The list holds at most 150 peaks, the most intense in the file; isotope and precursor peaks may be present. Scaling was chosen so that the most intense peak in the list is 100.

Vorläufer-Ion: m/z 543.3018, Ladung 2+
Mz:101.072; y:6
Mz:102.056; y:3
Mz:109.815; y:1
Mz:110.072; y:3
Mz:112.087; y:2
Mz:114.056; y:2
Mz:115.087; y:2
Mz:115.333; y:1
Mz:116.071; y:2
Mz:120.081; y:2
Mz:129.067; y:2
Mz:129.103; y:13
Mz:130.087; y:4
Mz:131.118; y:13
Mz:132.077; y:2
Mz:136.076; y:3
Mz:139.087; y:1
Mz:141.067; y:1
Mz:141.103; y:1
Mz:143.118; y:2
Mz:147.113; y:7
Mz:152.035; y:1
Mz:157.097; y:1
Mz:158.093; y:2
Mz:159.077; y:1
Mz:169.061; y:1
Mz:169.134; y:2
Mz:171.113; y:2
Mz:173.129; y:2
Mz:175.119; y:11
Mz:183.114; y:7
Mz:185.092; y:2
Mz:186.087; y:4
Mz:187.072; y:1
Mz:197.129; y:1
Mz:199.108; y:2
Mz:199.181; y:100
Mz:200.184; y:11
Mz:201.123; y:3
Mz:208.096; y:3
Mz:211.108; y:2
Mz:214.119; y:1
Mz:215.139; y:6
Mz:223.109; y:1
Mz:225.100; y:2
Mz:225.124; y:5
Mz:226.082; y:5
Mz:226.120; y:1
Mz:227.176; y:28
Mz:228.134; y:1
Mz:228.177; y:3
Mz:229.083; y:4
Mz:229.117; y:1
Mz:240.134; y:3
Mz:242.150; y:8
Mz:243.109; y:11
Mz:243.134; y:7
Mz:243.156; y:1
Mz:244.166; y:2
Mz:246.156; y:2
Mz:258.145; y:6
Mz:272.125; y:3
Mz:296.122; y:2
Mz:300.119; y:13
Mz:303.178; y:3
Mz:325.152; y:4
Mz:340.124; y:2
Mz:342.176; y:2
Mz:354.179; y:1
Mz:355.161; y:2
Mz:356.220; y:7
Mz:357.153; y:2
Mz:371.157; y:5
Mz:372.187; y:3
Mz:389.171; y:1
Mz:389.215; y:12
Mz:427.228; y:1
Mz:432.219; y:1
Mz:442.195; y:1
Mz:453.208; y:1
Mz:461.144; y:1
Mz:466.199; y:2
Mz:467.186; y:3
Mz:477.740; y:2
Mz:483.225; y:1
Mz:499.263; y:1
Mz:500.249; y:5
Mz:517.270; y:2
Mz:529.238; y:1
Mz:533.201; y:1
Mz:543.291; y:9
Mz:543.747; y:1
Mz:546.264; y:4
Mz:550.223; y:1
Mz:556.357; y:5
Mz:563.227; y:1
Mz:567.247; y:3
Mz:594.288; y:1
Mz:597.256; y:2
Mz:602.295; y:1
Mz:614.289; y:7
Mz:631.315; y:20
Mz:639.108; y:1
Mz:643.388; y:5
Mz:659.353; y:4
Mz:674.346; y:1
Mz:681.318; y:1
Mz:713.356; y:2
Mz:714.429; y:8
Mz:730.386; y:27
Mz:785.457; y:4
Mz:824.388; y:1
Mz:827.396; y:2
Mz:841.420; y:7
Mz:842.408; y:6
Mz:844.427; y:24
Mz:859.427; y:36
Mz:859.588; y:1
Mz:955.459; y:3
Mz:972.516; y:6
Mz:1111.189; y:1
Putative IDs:
* IIEVNQNQK (confidence 0.99)
Molecular formula: C46H80N14O16; Monoisotopic mass: 1084.5877 Da; Precursor error: +1.3 ppm; Intensity explained: 59%; Cleavages seen: 7 of 8; Protein: Transcription intermediary factor 1-alpha (TRIM24, O15164); Species: Homo sapiens; Measured neutral mass: 1084.589 Da
Peak assignments:
199.181 → a2
859.427 → y7
227.176 → b2
730.386 → y6
631.315 → y5
129.103 → y1-H2O
389.215 → y3
243.109 → int. NQ
200.184 → a2 iso1
147.113 → y1
841.420 → y7-H2O
243.134 → int. IE
614.289 → y5-NH3
356.220 → b3
842.408 → y7-NH3
101.072 → imm. Q
258.145 → y2-NH3
215.139 → int. IE-CO
972.516 → y8
500.249 → y4-NH3
225.124 → int. IE-H2O
130.087 → y1-NH3
372.187 → y3-NH3
201.123 → int. EV-CO
102.056 → imm. E
228.177 → b2 iso1
517.270 → y4
713.356 → y6-NH3
211.108 → int. EV-H2O
342.176 → int. VNQ
357.153 → int. NQN
499.263 → y4-H2O
229.117 → int. EV
214.119 → int. VN

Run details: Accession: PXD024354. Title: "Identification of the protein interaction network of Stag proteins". The sample originates from Homo sapiens. Recorded for this sample: strain: HCT116 RAD21-mAID-mClover OsTIR1; material: chromatin-bound protein immunoprecipitate. Proteolysis was carried out with trypsin. Run on Q Exactive. Where isotope peaks gave a fragment's charge, it was converted to its singly charged m/z.